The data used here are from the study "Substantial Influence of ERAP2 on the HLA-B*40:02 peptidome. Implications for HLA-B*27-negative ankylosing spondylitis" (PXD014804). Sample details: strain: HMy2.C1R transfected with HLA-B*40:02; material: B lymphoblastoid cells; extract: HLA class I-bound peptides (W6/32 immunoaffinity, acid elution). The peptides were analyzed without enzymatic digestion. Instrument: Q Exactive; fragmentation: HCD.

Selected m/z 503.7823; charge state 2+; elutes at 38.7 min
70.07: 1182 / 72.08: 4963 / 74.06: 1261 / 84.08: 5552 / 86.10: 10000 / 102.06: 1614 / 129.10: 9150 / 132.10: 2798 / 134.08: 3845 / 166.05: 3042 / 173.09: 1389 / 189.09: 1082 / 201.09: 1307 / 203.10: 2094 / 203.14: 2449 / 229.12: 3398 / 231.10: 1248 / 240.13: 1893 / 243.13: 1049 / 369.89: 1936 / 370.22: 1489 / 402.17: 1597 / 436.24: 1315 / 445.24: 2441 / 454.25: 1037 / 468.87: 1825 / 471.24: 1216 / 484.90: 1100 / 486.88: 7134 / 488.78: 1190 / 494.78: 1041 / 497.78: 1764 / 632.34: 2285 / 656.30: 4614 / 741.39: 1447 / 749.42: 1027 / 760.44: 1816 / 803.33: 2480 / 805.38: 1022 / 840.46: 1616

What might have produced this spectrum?
1. KEGVFAKEV (secure)

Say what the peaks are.
749.42 (y7), 632.34 (b6), 760.44 (b7), 445.24 (b8 2+), 229.12 (y2-H2O), 240.13 (b2-H2O), 436.24 (b8-H2O 2+), 494.78 (p-H2O 2+), 72.08 (imm(V)), 84.08 (imm(K-NH3)), 102.06 (imm(E))

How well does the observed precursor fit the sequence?
The theoretical m/z is 503.7820, which gives an error of +0.5 ppm.